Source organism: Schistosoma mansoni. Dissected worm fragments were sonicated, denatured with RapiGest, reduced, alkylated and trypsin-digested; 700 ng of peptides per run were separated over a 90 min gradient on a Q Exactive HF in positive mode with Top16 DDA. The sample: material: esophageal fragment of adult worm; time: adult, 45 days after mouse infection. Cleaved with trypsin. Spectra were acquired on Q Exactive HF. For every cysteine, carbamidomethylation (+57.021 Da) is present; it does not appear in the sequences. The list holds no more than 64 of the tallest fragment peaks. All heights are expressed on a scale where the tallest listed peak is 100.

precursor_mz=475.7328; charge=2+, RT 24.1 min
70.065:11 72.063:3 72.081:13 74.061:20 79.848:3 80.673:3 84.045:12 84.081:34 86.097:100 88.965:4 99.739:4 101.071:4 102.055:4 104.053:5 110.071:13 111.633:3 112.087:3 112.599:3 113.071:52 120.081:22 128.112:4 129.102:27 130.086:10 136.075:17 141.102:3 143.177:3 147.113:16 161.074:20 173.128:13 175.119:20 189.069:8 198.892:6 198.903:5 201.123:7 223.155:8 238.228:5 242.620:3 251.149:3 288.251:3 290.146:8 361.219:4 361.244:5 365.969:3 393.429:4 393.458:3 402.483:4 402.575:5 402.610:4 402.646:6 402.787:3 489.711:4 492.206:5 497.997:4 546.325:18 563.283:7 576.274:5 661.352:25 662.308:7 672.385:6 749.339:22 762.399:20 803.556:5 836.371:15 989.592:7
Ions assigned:
  147.11 y1+ +K
  361.24 y3+ +TI
  546.33 y5+ +GQ
  661.35 y6+ +D
  762.40 y7+ +T
  189.07 b2+ +GM
  129.10 y1-H2O+
  130.09 y1-NH3+
  161.07 a2+
  74.06 imm T
  84.05 imm Q-NH3
  84.08 imm K-NH3
  86.10 imm L/I
  101.07 imm Q
  104.05 imm M
Candidates:
1. GMTDGQTIK, probability 0.99
Modified residues: none
From protein: Putative hsp40, subfamily A, members 1,2,4 (G4V805)
Position in protein: 215-223
Protein's organism: Schistosoma mansoni
Order not fixed by the main ion series: G1-M2, G5-Q6, T7-I8
Probable co-eluting peptide: ISSGLSDDR (2+, m/z 475.23): y1+ 175.12, b2+ 201.12, y2+ 290.15, y4+ 492.21, y6+ 662.31, y7+ 749.34, y8+ 836.37